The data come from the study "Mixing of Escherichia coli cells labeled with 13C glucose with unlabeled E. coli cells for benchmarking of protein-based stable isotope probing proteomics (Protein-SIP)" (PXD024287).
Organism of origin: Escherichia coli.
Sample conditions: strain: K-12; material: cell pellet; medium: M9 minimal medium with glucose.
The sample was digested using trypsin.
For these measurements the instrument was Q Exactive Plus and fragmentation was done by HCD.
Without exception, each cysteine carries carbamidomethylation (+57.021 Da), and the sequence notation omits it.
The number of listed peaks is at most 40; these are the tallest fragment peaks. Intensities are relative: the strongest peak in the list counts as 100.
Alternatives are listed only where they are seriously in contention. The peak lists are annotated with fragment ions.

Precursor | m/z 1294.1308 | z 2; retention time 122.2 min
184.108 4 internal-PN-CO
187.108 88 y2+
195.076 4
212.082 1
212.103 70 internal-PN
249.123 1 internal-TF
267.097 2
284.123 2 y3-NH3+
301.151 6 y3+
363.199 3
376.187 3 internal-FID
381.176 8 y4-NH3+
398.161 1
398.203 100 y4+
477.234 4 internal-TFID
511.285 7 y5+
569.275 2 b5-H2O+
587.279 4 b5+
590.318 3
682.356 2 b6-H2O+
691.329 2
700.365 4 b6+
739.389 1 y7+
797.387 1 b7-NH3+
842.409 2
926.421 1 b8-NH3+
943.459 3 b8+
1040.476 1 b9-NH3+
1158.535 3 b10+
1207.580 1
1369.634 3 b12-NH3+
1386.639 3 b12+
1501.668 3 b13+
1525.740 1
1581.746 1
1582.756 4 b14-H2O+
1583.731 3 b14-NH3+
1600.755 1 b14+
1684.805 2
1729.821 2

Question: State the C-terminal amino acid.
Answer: It is alanine (A).

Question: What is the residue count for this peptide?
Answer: It contains 23 residues.

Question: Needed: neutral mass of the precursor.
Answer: That works out to 2586.247 Da: (m/z − 1.00728) × 2.

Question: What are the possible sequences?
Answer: ALSEWLNENTDLDVTFIDIPNPA - 0.99